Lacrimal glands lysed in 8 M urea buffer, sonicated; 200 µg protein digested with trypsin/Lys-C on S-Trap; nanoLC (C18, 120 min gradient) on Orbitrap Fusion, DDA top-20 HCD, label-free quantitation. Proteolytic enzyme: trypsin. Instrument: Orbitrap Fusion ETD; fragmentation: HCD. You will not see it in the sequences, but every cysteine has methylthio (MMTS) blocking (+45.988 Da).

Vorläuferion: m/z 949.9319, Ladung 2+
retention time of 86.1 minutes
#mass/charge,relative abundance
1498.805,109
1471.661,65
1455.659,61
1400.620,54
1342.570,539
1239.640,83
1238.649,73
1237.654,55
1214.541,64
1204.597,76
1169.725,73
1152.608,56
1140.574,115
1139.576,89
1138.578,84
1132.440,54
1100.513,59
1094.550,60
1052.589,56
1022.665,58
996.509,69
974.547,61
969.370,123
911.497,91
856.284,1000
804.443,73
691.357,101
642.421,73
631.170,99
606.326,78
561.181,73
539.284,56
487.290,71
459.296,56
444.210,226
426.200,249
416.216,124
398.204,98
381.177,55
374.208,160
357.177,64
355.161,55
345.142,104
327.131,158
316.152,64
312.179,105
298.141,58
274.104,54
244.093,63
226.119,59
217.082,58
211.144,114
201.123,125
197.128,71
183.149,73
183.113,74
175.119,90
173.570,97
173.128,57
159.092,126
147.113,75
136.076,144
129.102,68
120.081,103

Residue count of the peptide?
It has 17 residues.

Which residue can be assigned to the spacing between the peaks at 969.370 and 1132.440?
With a residue mass of 163.063, tyrosine (Y) matches the gap of 163.070.

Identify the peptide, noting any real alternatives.
AGDTVIPLYIPQCGECK (99%)

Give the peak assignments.
147.11 y1, 631.17 y5, 856.28 y7, 969.37 y8, 1132.44 y9, 1342.57 y11, 1455.66 y12, 244.09 b3, 345.14 b4, 444.21 b5, 129.10 y1-H2O, 327.13 b4-H2O, 426.20 b5-H2O, 539.28 b6-H2O, 416.22 a5, 173.13 internal-TV-CO, 183.11 internal-TV-H2O, 201.12 internal-TV, 217.08 internal-DT, 226.12 internal-PQ, 274.10 internal-GDT, 298.14 internal-DTV-H2O, 316.15 internal-DTV, 374.21 internal-PLY, 487.29 internal-IPLY, 561.18 internal-PQCGE, 136.08 imm Y
Likely interfering peptide: IPENVSLQDAAVLPVSYGTAILAVDHR [z=3] - 175.12 y1, 211.14 b2, 312.18 y2, 996.51 b9, 1052.59 y10, 1138.58 b11, 1237.65 b12, 1498.81 y14